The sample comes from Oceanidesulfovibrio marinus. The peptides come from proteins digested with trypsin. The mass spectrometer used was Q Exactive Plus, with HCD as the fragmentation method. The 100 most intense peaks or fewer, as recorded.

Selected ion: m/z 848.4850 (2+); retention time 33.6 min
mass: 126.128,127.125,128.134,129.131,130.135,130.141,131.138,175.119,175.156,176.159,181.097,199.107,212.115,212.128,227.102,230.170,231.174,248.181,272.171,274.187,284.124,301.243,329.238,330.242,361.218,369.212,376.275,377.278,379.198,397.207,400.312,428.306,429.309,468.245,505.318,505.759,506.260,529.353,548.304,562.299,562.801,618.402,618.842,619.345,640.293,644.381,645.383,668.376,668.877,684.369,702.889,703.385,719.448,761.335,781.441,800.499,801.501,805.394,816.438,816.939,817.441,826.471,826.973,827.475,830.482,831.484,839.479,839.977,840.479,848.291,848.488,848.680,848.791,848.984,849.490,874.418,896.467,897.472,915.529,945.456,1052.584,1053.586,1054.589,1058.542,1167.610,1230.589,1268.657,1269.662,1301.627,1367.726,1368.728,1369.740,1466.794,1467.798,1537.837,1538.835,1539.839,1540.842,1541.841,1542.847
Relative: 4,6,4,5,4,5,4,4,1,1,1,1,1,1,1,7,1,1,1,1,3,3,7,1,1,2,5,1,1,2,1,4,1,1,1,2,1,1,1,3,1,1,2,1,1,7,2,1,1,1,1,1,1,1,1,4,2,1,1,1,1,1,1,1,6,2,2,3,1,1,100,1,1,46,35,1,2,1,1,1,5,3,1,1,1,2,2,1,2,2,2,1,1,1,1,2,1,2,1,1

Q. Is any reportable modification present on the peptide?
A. Yes, list a TMT 6/10/11-plex tag on the N-terminus.

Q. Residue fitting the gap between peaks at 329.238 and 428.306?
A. That is a gap of 99.068, so it matches valine (V) (residue mass 99.068).

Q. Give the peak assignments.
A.
mz,ion
175.12,y1
274.19,y2
361.22,y3
800.50,y7
915.53,y8
1052.58,y9
1167.61,y10
1268.66,y11
1367.73,y12
684.37,y12^2
329.24,b1
428.31,b2
529.35,b3
644.38,b4
781.44,b5
896.47,b6
505.76,b7^2
562.30,b8^2
618.84,b9^2
668.38,b10^2
702.89,b11-H2O^2
301.24,a1
400.31,a2
839.48,parent-H2O^2
839.98,parent-NH3^2
848.49,parent^2
230.17,cleaved tag
126.13,tag reporter
127.13,tag reporter
128.13,tag reporter
129.13,tag reporter
130.14,tag reporter
130.14,tag reporter
131.14,tag reporter
231.17,cleaved tag iso1
330.24,b1 iso1
429.31,b2 iso1
506.26,b7^2 iso1
562.80,b8^2 iso1
619.35,b9^2 iso1
645.38,b4 iso1
668.88,b10^2 iso1
703.39,b11-H2O^2 iso1
801.50,y7 iso1
840.48,parent-NH3^2 iso1
848.98,parent^2 iso1
849.49,parent^2 iso2
897.47,b6 iso1
1053.59,y9 iso1
1054.59,y9 iso2
1269.66,y11 iso1
1368.73,y12 iso1
1369.74,y12 iso2

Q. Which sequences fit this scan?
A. [TMT6plex]-VVTDHDNLLVSVR, probability 0.99

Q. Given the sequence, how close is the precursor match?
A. Calculated m/z: 848.4832; error: +2.1 ppm.

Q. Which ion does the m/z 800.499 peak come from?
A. You are looking at y7 at m/z 800.499, which corresponds to the last 7 residues (NLLVSVR), charge 1+.

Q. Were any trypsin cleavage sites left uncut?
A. No site was missed.